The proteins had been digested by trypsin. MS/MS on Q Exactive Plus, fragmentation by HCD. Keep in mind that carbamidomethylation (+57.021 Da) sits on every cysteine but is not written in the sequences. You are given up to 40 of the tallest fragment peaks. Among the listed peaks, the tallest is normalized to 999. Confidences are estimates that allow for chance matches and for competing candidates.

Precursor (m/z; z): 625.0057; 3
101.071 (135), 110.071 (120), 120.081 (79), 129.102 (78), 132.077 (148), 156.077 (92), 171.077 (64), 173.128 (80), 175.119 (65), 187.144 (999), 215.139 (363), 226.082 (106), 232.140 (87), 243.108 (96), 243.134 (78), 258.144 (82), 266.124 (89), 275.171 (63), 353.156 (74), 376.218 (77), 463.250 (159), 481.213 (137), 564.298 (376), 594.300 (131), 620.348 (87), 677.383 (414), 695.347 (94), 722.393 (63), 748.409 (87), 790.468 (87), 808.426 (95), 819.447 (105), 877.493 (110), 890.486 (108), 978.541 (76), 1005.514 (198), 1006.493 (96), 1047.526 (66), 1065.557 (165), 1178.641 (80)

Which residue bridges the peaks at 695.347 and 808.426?
The gap amounts to 113.079; the matching residue is leucine or isoleucine (L/I) at residue mass 113.084.

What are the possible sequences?
1. TISQHQISTSIITSTQK: almost certain, 99%

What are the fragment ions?
y2: 275.17
y3: 376.22
y4: 463.25
y5: 564.30
y6: 677.38
y7: 790.47
y8: 877.49
y9: 978.54
y13^2+: 722.39
b2: 215.14
b6: 695.35
b7: 808.43
y1-H2O: 129.10
y2-NH3: 258.14
a2: 187.14
int(QH): 266.12
int(SQH): 353.16
int(SQHQ): 481.21
imm Q: 101.07
imm H: 110.07

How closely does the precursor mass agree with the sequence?
Calculation gives m/z 625.0057, hence an error of 0.0 ppm.

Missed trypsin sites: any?
The peptide contains none.